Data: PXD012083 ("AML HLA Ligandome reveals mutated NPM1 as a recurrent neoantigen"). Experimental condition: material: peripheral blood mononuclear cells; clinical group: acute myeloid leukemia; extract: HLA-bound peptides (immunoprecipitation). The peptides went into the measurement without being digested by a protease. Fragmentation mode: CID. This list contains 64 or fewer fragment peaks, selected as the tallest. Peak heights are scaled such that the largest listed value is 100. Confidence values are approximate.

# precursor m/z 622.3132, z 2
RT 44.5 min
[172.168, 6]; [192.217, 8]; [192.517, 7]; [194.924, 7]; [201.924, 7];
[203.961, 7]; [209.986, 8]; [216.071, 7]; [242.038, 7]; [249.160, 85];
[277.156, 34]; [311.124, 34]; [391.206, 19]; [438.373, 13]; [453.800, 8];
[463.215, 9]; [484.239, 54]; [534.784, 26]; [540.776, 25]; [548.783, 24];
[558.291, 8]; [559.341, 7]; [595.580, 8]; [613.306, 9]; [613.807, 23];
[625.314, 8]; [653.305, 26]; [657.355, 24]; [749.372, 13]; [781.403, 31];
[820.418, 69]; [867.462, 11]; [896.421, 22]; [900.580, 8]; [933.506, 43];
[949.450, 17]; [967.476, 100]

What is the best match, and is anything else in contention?
YIADKKDVYE
Estimated confidence: very high, 99%
Runners-up: none found

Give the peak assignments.
967.476,y8
249.160,a2
484.239,y8^2
933.506,b8
311.124,y2
277.156,b2
781.403,y6
653.305,y5
540.776,y9^2
548.783,b9^2
613.807,p-17^2
896.421,y7
391.206,y6^2
949.450,y8-18
613.306,p-18^2
463.215,b4

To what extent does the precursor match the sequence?
The computed m/z is 622.3139; the error is therefore -1.1 ppm.